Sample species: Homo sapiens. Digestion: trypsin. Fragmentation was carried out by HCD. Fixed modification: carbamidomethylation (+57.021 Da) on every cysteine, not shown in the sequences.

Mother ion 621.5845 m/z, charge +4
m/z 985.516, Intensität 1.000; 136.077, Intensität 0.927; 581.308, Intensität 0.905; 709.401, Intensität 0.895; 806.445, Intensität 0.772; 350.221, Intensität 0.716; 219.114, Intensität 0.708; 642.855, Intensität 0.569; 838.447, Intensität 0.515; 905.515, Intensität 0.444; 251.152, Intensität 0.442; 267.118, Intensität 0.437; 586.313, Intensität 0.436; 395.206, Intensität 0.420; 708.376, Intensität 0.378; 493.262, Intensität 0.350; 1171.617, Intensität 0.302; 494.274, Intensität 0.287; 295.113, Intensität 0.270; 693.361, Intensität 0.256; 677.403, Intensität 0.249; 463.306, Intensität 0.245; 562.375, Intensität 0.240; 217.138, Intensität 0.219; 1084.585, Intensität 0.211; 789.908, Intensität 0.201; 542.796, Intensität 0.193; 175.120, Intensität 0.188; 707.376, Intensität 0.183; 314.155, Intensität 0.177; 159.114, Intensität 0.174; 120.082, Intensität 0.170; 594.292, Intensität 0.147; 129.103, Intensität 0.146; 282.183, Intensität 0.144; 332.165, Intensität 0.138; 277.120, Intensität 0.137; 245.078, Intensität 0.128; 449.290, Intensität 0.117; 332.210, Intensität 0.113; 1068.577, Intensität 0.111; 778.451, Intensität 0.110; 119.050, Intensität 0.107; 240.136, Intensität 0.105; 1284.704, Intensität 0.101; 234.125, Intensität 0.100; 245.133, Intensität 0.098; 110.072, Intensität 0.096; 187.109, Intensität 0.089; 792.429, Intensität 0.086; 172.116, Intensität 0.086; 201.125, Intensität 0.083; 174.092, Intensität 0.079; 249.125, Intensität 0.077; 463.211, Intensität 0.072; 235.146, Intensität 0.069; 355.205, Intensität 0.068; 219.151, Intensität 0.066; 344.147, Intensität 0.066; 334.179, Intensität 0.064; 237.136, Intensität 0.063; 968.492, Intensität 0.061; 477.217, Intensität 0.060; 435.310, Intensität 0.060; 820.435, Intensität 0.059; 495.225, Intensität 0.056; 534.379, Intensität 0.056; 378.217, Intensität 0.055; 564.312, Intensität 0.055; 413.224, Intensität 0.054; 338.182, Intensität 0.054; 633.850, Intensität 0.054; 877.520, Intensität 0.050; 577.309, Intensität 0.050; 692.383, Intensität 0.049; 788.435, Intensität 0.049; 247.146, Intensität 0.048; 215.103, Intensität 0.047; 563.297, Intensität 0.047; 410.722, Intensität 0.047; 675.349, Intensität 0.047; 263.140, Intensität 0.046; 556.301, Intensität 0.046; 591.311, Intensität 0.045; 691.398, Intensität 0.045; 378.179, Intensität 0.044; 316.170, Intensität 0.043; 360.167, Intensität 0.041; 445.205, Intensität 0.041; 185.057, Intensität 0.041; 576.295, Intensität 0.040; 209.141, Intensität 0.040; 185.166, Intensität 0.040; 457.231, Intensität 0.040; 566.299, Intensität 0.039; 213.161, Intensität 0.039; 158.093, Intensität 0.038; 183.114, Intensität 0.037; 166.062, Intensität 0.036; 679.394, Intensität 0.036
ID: LHVIVDEVYMLSVFEKSVGYR, confident
Modified residues: none
Chemical formula: C115H179N27O32S
Calculated mass: 2482.2930 Da
Precursor error: +6.4 ppm
Intensity explained: 84%
Cleavages seen: 19 of 20
From protein: 1-aminocyclopropane-1-carboxylate synthase-like protein 1 (ACCS, Q96QU6)
Protein's organism: Homo sapiens
Measured neutral mass: 2482.309 Da
Residues whose order the peaks leave open: L1-H2
Labelled peaks: 110.072: H immonium, 120.082: F immonium, 136.077: Y immonium, 158.093: y1-NH3, 159.114: SV-CO internal, 175.120: y1, 183.114: LS-H2O internal, 185.166: VI-CO internal, 187.109: SV internal, 201.125: LS internal, 213.161: VI internal, 215.103: VD internal, 217.138: ML-CO internal, 219.151: VF-CO internal, 235.146: VY-CO internal, 237.136: y6³⁺, 245.078: DE internal, 245.133: ML internal, 247.146: VF internal, 249.125: FE-CO internal, 251.152: b2, 263.140: VY internal, 267.118: YM-CO internal, 277.120: FE internal, 295.113: YM internal, 314.155: MLS-H2O internal, 316.170: SVF-H2O internal, 332.165: MLS internal, 332.210: b3-H2O, 334.179: SVF internal, 338.182: y2, 344.147: VDE internal, 350.221: b3, 355.205: y6²⁺, 378.179: y3-NH3, 395.206: y3, 410.722: y7-H2O²⁺, 435.310: a4, 449.290: HVIV internal, 457.231: IVDE internal, 463.306: b4, 493.262: y8²⁺, 494.274: y4, 534.379: a5, 542.796: y9²⁺, 562.375: b5, 563.297: y5-H2O, 577.309: y10-H2O²⁺, 581.308: y5, 586.313: y10²⁺, 591.311: b10-H2O²⁺, 633.850: y11-H2O²⁺, 642.855: y11²⁺, 677.403: b6, 691.398: y6-H2O, 692.383: y6-NH3, 708.376: y12²⁺, 709.401: y6, 778.451: a7, 788.435: b7-H2O, 789.908: y13²⁺, 806.445: b7, 820.435: y7-H2O, 838.447: y7, 877.520: a8, 905.515: b8, 968.492: y8-NH3, 985.516: y8, 1068.577: b9, 1084.585: y9, 1171.617: y10, 1284.704: y11